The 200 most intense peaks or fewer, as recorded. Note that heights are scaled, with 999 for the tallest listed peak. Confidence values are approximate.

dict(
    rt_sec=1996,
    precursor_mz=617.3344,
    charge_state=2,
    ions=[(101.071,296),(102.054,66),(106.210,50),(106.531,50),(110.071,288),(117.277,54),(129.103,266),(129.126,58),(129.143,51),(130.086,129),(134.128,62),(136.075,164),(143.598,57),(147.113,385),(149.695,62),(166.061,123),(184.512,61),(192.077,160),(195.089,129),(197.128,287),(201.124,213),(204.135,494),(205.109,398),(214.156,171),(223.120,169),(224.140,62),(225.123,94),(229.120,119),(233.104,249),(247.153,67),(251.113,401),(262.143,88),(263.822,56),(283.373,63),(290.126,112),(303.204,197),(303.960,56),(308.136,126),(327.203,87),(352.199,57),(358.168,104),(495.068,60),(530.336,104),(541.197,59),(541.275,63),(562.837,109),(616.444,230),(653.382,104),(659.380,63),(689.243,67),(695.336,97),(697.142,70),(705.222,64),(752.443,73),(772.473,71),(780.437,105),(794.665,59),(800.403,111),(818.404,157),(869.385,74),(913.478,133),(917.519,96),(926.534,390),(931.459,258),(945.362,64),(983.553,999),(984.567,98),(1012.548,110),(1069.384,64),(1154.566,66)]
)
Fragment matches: y1 147.113 | y2 204.135 | y3 303.204 | y6 530.336 | y7 659.380 | y8 772.473 | y10 926.534 | y11 983.553 | b2 251.113 | b3 308.136 | b10 931.459 | y1-H2O 129.103 | y1-NH3 130.086 | b2-H2O 233.104 | b3-H2O 290.126 | a2 223.120 | int HG 195.089 | int GGLV 327.203 | Imm-E 102.054 | Imm-H 110.071
Interpretation: (+42.01)-AHGPGLEGGLVGK
Confidence: confident
Next best: n/a
Molecular formula: C54H88N16O17
Precursor mass error: +2.4 ppm
Organism: Homo sapiens

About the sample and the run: The biological source of the sample is Homo sapiens. The digest was prepared with trypsin. Fragmentation | HCD.